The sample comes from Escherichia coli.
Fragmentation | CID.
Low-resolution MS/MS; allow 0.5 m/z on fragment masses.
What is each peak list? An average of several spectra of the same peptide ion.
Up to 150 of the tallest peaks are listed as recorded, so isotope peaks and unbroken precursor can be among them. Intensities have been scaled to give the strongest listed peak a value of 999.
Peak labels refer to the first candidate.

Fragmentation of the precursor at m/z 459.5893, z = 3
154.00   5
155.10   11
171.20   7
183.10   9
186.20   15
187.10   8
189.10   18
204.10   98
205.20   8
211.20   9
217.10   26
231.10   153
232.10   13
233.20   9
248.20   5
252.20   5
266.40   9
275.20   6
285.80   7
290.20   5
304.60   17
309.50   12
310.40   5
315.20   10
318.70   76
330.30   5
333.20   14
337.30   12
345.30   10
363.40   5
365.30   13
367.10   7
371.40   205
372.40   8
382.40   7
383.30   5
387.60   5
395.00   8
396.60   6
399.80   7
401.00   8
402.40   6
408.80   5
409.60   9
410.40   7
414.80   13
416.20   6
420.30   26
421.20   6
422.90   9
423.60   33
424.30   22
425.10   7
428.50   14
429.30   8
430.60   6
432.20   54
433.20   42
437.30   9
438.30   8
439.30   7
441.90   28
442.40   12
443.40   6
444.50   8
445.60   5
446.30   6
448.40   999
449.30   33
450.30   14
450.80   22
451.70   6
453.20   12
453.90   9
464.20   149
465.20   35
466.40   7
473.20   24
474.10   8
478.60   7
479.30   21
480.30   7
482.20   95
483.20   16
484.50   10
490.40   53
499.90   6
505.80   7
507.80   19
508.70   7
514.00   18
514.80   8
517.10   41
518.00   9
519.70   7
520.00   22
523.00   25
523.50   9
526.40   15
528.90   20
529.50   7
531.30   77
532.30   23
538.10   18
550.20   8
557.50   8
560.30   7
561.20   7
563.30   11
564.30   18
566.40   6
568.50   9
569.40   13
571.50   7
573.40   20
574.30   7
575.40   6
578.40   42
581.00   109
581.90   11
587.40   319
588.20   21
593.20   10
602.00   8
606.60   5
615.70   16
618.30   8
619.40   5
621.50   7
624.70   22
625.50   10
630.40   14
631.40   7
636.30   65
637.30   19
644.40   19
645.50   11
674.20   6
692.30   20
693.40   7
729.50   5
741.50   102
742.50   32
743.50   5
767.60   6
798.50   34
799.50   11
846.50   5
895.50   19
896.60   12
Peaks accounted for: 204.10: y2, 432.20: y4, 531.30: y5, 741.50: y7, 371.40: y7(2+), 798.50: y8, 448.40: y9(2+), 581.00: y11(2+), 217.10: b2, 482.20: b4, 636.30: b6, 318.70: b6(2+), 473.20: b9(2+), 523.00: b10(2+), 587.40: b11(2+), 578.40: b11-H2O(2+), 464.20: b4-H2O or b9-H2O(2+), 483.20: b4 isotope, 532.30: y5 isotope, 637.30: b6 isotope, 742.50: y7 isotope, 799.50: y8 isotope
Best match: SEKHPGPLVVEGK
How sure: 99%
Other contenders: none
Mods: none
Source protein: Sulfite reductase [NADPH] hemoprotein beta-component (cysI, P17846)
Protein's organism: Escherichia coli
Order not shown by the fragments: S1-E2, K3-H4, P7-L8, G12-K13